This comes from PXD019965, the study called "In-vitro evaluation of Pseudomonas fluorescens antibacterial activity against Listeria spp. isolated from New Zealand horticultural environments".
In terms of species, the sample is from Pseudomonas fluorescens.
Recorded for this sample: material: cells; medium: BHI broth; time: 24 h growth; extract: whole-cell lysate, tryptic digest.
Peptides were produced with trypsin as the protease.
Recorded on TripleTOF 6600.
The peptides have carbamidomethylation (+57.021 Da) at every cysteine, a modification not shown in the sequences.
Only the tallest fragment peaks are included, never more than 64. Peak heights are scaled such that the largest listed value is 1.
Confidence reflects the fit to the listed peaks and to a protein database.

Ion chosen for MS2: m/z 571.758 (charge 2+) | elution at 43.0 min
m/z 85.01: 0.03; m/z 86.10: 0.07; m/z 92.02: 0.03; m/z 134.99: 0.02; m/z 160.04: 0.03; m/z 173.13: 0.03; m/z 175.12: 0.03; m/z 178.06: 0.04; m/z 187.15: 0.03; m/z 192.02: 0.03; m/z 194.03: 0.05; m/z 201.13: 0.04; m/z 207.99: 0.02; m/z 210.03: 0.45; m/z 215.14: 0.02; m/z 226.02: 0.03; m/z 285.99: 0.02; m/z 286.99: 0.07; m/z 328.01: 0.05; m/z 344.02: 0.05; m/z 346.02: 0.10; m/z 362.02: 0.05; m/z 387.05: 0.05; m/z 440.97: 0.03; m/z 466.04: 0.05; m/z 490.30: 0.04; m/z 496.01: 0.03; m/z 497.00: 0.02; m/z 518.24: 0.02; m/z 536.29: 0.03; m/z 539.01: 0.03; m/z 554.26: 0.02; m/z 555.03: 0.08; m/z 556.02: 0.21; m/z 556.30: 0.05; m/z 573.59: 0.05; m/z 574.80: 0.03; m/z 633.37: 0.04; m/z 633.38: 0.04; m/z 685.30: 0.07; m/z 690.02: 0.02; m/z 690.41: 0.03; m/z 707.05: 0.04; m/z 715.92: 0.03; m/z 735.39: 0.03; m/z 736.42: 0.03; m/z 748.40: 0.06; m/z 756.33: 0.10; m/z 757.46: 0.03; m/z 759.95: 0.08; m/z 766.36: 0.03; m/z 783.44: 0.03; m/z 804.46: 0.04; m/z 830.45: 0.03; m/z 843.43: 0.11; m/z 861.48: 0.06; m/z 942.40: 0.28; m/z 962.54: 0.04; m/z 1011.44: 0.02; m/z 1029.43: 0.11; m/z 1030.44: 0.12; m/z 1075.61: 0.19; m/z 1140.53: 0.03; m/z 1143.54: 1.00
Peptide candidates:
1) ISGEAMESYR (prob. 0.95)
Molecular formula: C47H75N13O18S; Backbone bonds with an ion: 6 of 9; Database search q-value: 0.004; Precursor neutral mass: 1141.501 Da
Matched peaks: 175.12 [y1 +R] | 554.26 [y4 +ESY] | 685.30 [y5 +M] | 756.33 [y6 +A] | 942.40 [y8 +GE] | 1029.43 [y9 +S] | 201.13 [b2 +IS] | 1011.44 [y9-H2O] | 173.13 [a2] | 86.10 [imm L/I] | 1030.44 [y9 isotope]